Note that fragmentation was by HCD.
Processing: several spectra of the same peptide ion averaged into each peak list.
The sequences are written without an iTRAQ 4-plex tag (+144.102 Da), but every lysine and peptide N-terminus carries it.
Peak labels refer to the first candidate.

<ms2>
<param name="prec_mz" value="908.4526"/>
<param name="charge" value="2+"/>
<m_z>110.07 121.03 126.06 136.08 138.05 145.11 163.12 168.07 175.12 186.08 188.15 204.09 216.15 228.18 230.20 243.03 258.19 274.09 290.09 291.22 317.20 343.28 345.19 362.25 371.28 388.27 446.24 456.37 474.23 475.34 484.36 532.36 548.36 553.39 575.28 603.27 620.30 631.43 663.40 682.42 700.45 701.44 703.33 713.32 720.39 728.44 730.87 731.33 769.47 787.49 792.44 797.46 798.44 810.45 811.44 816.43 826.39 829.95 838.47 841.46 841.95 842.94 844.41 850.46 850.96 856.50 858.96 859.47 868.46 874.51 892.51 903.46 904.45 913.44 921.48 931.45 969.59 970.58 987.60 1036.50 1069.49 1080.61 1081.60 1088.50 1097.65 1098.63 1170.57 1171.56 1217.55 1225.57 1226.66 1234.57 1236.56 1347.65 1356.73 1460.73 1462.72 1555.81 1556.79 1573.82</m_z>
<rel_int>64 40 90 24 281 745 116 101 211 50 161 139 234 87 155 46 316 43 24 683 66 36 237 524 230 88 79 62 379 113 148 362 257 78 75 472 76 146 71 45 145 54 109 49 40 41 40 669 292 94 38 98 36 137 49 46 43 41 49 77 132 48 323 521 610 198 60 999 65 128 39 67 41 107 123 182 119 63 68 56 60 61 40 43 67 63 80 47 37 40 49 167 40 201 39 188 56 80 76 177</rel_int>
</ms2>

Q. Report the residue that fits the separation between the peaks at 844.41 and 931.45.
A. The distance between the peaks is 87.04, which fits the residue mass of serine (S), 87.03.

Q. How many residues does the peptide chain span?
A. Residues: 14.

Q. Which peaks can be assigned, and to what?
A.
145.11  tag ion
188.15  a(1)+
216.15  b(1)+
291.22  y(1)+
317.20  a(2)+
345.19  b(2)+
362.25  y(2)+
446.24  a(3)+
474.23  b(3)+
475.34  y(3)+
532.36  y(4)+
575.28  a(4)+
603.27  b(4)+
631.43  y(5)+
700.45  y(6)-H3PO4+
701.44  y(6)-H3PO4+ 13C
703.33  a(5)+
713.32  b(5)-H2O+
731.33  b(5)+
816.43  a(6)+
844.41  b(6)+
859.47  precursor-H3PO4++
874.51  y(8)-H3PO4+
903.46  a(7)+
913.44  b(7)-H2O+
931.45  b(7)+
987.60  y(9)-H3PO4+

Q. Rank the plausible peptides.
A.
1. AEEEQLSSS(ph)VGLAK: fairly high, 90%
2. AEEEQLSS(ph)SVGLAK: very low, 5%

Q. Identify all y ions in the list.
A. y1, y2, y3, y4 and y5.

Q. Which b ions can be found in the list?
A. b1, b2, b3, b4, b5, b6 and b7.